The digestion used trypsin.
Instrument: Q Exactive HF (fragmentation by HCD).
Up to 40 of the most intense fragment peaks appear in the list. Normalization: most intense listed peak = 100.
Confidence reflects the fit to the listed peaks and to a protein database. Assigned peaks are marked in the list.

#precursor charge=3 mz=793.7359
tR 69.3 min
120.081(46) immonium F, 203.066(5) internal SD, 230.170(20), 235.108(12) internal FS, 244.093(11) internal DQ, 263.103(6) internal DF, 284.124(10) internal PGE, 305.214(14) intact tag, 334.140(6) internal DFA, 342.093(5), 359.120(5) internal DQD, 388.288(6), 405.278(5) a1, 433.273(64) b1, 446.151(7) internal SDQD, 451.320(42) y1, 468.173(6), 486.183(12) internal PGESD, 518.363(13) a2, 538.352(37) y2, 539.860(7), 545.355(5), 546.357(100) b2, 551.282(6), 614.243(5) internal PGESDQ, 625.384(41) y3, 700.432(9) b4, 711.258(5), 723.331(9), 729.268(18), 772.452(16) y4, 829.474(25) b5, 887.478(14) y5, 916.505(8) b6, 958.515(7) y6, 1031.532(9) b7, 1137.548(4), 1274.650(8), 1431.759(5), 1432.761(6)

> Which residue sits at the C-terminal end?
Lysine (K).

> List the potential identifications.
* [TMTpro]-QLPGESDQDFADFSSK[TMTpro], very strong

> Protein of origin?
Chloroplast stem-loop binding protein of 41 kDa b, chloroplastic (CSP41B, Q9SA52), residues 93 to 108 (shared; other genes: 1).

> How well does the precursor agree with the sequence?
Using the theoretical m/z of 793.7368, one obtains an error of -1.2 ppm.

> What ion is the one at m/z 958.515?
Ion y6 is the peak at m/z 958.515: the last 6 residues (ADFSSK), charge 1+.